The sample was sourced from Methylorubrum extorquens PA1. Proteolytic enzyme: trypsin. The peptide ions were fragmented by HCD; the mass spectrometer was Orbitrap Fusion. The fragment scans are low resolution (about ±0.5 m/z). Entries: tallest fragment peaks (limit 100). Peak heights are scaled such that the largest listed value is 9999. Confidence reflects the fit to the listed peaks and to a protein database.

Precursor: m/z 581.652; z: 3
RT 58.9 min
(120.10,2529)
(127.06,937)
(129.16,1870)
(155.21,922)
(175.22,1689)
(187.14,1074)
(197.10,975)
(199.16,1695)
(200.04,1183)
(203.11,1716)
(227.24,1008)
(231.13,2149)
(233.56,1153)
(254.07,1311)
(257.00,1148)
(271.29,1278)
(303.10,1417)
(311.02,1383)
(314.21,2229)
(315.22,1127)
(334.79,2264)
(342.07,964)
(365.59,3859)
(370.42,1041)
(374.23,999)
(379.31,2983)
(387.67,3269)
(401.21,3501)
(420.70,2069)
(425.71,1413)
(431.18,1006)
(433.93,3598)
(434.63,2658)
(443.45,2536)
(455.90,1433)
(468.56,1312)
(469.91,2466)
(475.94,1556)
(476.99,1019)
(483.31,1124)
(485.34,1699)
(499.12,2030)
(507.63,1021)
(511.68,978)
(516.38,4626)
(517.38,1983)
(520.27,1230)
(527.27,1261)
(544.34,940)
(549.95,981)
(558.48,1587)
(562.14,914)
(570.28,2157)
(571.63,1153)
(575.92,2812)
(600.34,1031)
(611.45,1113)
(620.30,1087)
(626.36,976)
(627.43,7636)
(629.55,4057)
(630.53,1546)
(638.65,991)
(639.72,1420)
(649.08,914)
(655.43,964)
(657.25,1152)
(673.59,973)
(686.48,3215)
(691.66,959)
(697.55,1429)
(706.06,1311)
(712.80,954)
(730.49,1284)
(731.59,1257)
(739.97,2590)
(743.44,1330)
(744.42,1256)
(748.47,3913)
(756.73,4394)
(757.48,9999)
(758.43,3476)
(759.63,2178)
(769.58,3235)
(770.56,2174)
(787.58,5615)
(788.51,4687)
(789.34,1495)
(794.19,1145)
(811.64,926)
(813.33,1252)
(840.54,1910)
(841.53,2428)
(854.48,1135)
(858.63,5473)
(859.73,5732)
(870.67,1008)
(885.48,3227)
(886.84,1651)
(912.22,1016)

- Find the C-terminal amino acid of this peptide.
  R, that is, arginine.

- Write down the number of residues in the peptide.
  Peptide length = 16 residues.

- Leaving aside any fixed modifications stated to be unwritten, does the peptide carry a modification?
  None.

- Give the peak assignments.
  m/z 175.22: y1
m/z 401.21: y3
m/z 516.38: y4
m/z 629.55: y5
m/z 730.49: y6
m/z 787.58: y7
m/z 858.63: y8
m/z 231.13: b2
m/z 686.48: b6
m/z 757.48: b7
m/z 379.31: b7^2
m/z 885.48: b8
m/z 443.45: b8^2
m/z 507.63: b10^2
m/z 271.29: y2-17
m/z 611.45: y5-18
m/z 483.31: b4-17
m/z 517.38: y4+i
m/z 630.53: y5+i
m/z 758.43: b7+i

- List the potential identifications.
  TEIRDAAQAGTLDLLR (99%)

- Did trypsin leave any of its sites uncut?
  1: after R4.

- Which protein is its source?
  Putative NAD(P)H nitroreductase (TK0001_3556, A0A2N9AS25), residues 2 to 17.

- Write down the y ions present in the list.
  y1, y3, y4, y5, y6, y7 and y8.

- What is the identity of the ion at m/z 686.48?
  At m/z 686.48: b6, corresponding to the first 6 residues (TEIRDA), charge 1+.